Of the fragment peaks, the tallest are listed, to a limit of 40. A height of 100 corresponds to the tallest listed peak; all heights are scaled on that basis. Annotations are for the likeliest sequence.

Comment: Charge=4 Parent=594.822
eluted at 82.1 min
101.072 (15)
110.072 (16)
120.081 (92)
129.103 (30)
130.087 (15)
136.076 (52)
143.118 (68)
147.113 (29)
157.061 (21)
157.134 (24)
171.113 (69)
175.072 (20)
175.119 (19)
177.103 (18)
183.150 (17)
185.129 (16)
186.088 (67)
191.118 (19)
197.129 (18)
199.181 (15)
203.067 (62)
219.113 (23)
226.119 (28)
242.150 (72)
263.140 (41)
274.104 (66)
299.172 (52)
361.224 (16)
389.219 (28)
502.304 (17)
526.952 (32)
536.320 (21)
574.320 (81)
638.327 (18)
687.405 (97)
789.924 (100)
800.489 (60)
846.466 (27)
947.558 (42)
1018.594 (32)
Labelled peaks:
m/z 147.11: y1 +K
m/z 789.92: y14++
m/z 526.95: y14+++
m/z 846.47: y15++ +L
m/z 203.07: b2 +SD
m/z 274.10: b3 +A
m/z 129.10: y1-H2O
m/z 130.09: y1-NH3
m/z 175.07: a2
m/z 299.17: internal-LGQ
m/z 101.07: immonium Q
m/z 110.07: immonium H
Best match: SDALGQILPQLGKDWTHQGIAK
Certainty: 60%
Next best: none found
Observed mass: 2375.259 Da
Further peaks fit a co-eluting peptide: GLAFILGAEGIK, 2+, precursor 594.85. Ions: b2 171.11, b3 242.15, b4 389.22, b5 502.30, y6 574.32, y7 687.41, y8 800.49, y9 947.56, y10 1018.59

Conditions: Sampled organism(s): Homo sapiens. Recorded for this sample: material: kidney tissue; method: LC-MS/MS, Q Exactive HF. Proteins were digested with trypsin. Tandem mass spectra were obtained by HCD.